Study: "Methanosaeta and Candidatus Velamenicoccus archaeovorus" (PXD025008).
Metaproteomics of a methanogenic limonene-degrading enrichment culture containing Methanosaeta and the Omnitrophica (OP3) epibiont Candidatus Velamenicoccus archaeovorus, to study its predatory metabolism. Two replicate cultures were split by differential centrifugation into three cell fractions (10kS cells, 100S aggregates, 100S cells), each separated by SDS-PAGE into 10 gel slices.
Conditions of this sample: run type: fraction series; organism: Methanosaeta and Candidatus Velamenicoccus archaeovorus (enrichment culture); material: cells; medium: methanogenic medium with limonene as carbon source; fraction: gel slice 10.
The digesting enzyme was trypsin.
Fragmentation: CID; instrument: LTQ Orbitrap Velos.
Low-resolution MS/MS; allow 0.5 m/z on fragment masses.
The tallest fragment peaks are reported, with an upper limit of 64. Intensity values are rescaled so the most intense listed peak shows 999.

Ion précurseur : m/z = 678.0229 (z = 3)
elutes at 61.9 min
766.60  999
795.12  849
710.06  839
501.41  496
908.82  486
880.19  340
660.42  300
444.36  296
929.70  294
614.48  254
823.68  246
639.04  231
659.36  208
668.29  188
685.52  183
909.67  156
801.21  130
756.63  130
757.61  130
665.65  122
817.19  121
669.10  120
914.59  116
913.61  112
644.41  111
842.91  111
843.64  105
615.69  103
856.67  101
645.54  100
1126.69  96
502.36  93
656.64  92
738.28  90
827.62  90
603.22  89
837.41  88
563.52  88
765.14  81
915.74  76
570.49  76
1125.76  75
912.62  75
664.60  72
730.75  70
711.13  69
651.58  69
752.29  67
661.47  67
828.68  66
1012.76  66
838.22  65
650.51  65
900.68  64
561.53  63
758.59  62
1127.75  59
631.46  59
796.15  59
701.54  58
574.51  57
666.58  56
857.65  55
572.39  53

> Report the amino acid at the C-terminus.
Arginine, symbol R.

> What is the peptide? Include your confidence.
{"MAGVSKEEMLEAAAIGGLVR": "firm"}

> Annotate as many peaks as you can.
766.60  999 [b15++]
795.12  849 [b16++]
710.06  839 [b14++]
501.41  496 [y5+]
908.82  486 [?]
880.19  340 [b18++]
660.42  300 [?]
444.36  296 [y4+]
929.70  294 [b19++]
614.48  254 [y6+]
823.68  246 [b17++]
639.04  231 [b12++]
659.36  208 [?]
668.29  188 [?]
685.52  183 [y7+]
909.67  156 [?]
801.21  130 [?]
756.63  130 [y8+]
757.61  130 [?]
665.65  122 [y13++ or b13-H2O++]
817.19  121 [?]
669.10  120 [?]
914.59  116 [?]
913.61  112 [?]
644.41  111 [?]
842.91  111 [?]
843.64  105 [?]
615.69  103 [?]
856.67  101 [?]
645.54  100 [?]
1126.69  96 [?]
502.36  93 [y5+ 13C]
656.64  92 [?]
738.28  90 [?]
827.62  90 [y9+]
603.22  89 [b11++]
837.41  88 [y16++]
563.52  88 [?]
765.14  81 [?]
915.74  76 [?]
570.49  76 [?]
1125.76  75 [?]
912.62  75 [?]
664.60  72 [?]
730.75  70 [?]
711.13  69 [?]
651.58  69 [?]
752.29  67 [?]
661.47  67 [?]
828.68  66 [?]
1012.76  66 [?]
838.22  65 [?]
650.51  65 [?]
900.68  64 [?]
561.53  63 [?]
758.59  62 [?]
1127.75  59 [?]
631.46  59 [?]
796.15  59 [?]
701.54  58 [?]
574.51  57 [b6+]
666.58  56 [?]
857.65  55 [?]
572.39  53 [?]

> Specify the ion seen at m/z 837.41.
m/z 837.41 is labelled y16++, which refers to the last 16 residues (SKEEMLEAAAIGGLVR), charge 2+.

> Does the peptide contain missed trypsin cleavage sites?
1 (after K6).

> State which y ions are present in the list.
y4, y5, y6, y7, y8, y9 and y16.

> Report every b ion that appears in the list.
b6, b11, b12, b14, b15, b16, b17, b18 and b19.